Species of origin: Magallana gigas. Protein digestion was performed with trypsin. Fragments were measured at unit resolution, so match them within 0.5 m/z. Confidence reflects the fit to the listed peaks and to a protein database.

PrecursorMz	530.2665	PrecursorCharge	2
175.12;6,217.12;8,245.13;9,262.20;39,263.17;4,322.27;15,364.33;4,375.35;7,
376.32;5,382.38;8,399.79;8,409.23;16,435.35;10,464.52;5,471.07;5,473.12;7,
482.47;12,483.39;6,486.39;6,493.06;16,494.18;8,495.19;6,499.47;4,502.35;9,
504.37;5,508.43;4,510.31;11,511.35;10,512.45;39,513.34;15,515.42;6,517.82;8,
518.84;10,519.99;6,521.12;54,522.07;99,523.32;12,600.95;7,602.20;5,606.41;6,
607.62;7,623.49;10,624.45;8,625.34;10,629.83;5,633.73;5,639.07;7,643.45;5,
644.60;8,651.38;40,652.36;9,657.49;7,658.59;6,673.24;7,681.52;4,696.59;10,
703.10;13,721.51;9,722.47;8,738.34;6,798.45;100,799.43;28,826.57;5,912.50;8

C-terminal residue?
R = arginine.

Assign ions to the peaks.
175.12  y1 +R
322.27  y2 +F
435.35  y3 +L
651.38  y5 +ES
798.45  y6 +F
399.79  y6++
912.50  y7 +N
262.20  b2 +FN
409.23  b3 +F
625.34  b5 +ES
738.34  b6 +L
504.37  y4-H2O
245.13  b2-NH3
510.31  a4
521.12  parent-H2O++
652.36  y5 isotope
799.43  y6 isotope

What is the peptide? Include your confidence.
FNFESLFR (prob. 0.99)